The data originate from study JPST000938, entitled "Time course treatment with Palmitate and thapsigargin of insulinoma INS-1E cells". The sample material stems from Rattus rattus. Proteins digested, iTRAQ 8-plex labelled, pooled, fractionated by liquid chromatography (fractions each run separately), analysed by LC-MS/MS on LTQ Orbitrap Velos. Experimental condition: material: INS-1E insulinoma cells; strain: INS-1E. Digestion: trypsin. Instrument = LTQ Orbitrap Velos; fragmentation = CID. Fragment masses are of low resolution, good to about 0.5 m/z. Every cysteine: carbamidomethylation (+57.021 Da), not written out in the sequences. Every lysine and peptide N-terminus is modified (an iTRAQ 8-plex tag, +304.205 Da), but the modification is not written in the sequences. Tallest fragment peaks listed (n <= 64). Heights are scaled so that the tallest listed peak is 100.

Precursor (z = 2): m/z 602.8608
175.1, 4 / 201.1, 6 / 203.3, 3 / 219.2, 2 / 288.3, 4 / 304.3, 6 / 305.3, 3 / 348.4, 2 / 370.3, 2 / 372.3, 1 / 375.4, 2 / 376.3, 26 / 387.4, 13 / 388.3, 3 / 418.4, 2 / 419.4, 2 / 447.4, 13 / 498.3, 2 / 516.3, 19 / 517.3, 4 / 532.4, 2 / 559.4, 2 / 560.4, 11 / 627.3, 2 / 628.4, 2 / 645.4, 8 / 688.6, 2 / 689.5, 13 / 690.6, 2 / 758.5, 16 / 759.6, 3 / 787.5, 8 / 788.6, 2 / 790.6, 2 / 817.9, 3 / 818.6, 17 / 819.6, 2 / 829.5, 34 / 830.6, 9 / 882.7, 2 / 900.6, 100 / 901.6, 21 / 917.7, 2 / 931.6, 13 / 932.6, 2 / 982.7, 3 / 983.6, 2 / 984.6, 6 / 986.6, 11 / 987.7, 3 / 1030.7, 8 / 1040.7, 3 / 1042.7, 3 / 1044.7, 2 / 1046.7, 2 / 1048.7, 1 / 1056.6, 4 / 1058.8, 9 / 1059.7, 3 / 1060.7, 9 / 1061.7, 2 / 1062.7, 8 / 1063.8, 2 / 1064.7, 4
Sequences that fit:
1) AALEELVR | very strong, 99%
Mods: only the fixed ones
Molecular formula: C46[13C]7H93N14[15N]O16
Error: -4.9 ppm
Share of listed intensity explained: 46%
Bonds covered: 7 of 7
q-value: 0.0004
Source protein: Histidine--tRNA ligase, cytoplasmic (Hars1, Q4QQV4)
Protein positions: 5-12
Precursor neutral mass: 1203.707 Da
Peaks accounted for: y_1 175.1; y_3 387.4; y_4 516.3; y_5 645.4; y_6 758.5; y_7 829.5; b_1 376.3; b_2 447.4; b_3 560.4; b_4 689.5; b_5 818.6; b_6 931.6; b_7 1030.7; a_1 348.4; a_3 532.4; y_3 13C 388.3; y_4 13C 517.3; b_4 13C 690.6; y_6 13C 759.6; b_5 13C 819.6; y_7 13C 830.6; b_6 13C 932.6